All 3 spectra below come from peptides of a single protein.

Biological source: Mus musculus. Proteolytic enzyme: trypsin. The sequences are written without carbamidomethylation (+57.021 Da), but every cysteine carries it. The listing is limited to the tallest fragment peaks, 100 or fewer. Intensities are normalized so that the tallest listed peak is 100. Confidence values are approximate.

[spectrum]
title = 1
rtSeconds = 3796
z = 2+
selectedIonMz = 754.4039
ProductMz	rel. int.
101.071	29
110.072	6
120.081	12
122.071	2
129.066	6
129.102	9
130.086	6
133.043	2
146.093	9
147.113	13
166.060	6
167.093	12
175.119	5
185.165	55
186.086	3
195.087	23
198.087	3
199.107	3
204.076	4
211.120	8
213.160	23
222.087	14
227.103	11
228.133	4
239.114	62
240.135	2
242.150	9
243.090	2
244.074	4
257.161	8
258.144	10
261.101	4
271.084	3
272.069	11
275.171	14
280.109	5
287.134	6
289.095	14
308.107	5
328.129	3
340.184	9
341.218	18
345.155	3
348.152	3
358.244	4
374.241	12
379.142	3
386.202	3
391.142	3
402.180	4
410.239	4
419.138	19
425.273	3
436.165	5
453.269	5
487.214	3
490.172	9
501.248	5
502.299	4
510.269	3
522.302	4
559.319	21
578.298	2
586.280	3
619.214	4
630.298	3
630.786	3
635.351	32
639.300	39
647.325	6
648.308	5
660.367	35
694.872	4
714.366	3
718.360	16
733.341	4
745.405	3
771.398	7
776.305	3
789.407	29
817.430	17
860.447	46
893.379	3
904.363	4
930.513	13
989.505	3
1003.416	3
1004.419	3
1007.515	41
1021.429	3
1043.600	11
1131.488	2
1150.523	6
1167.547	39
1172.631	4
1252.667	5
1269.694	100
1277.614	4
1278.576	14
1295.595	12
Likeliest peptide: THPELLVAHAYTR - very strong
Assignments:
110.072,imm. H
175.119,y1
211.120,a2
239.114,b2
340.184,PEL internal
453.269,PELL internal
510.269,y4
522.302,y9²⁺
578.298,b5
630.298,y5-NH3
635.351,y11²⁺
647.325,y5
694.872,y12-H2O²⁺
718.360,y6
745.405,p-H2O²⁺
817.430,y7
930.513,y8
1043.600,y9
1172.631,y10
1252.667,y11-NH3
1269.694,y11

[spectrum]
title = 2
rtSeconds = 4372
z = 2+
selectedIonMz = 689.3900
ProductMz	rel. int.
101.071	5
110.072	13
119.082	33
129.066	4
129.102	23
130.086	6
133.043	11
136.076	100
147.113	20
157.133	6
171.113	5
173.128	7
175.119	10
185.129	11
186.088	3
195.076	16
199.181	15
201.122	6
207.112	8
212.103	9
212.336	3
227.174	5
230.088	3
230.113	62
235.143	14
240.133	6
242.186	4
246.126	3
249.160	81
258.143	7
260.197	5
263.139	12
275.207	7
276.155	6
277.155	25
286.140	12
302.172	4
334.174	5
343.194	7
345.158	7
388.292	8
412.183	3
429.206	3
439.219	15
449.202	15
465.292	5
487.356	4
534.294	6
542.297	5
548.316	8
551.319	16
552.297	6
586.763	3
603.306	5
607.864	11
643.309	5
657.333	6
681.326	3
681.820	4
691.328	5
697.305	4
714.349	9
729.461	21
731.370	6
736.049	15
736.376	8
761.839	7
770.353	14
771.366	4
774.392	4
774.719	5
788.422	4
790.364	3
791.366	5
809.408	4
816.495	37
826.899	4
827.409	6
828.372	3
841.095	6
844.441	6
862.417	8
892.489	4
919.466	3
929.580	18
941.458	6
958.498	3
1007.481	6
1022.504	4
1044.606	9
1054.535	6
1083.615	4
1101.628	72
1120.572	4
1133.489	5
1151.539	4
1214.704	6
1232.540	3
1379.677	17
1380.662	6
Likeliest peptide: YLGDLSGGQVLKK - very strong
Assignments:
101.071,imm. Q
129.102,y1-H2O
130.086,y1-NH3
136.076,imm. Y
147.113,y1
171.113,LG internal
173.128,LS-CO internal
186.088,GQ internal
201.122,LS internal
240.133,LSG-H2O internal
242.186,LK internal
249.160,a2
258.143,LSG internal
275.207,y2
277.155,b2
286.140,LGD internal
334.174,b3
388.292,y3
449.202,b4
465.292,y9²⁺
487.356,y4
551.319,y11²⁺
607.864,y12²⁺
729.461,y7
816.495,y8
929.580,y9
1044.606,y10
1083.615,y11-H2O
1101.628,y11
1214.704,y12

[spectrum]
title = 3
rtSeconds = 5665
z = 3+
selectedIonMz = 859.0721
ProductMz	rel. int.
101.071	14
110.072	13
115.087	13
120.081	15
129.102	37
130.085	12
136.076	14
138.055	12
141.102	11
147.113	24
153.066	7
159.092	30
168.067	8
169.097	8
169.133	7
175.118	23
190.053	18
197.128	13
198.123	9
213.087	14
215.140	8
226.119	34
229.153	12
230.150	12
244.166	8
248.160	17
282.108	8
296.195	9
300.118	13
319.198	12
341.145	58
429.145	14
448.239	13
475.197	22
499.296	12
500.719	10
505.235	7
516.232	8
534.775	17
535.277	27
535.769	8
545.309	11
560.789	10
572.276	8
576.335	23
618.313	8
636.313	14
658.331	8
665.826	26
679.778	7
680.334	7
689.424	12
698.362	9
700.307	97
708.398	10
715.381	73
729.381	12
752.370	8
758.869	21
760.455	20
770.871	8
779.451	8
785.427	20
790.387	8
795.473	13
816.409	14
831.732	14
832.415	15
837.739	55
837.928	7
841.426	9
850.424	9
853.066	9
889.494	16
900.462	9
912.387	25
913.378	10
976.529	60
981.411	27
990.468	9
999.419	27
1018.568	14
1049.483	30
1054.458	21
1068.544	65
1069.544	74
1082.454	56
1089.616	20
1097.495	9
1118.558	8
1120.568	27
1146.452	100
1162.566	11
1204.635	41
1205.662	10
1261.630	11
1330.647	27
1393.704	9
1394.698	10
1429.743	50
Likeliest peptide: [+42.0106]-M[+15.9949]ERPQPDSM[+15.9949]PQDLSEALKEATK - very strong
Assignments:
101.071,imm. Q
129.102,y1-H2O
130.085,y1-NH3
147.113,y1
190.053,b1
230.150,y2-H2O
248.160,y2
282.108,PDS-H2O internal
300.118,PDS internal
319.198,y3
341.145,QPD internal
448.239,y4
475.197,b3
545.309,y10²⁺
576.335,y5
636.313,b5-CH4SO
689.424,y6
700.307,b5
715.381,y13²⁺
760.455,y7
832.415,y15²⁺
837.739,p-CH4SO³⁺
853.066,p-H2O³⁺
889.494,y8
912.387,b7
976.529,y9
981.411,b8-H2O
999.419,b8
1082.454,b9-CH4SO
1089.616,y10
1146.452,b9
1204.635,y11
1429.743,y13

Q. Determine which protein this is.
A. Heme oxygenase 1 (Hmox1, P14901).

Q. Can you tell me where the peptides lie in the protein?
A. MERPQPDSMPQDLSEALKEATK (1-22), THPELLVAHAYTR (124-136), YLGDLSGGQVLKK (137-149).

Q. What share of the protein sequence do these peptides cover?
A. Coverage = 48/289 residues = 17%.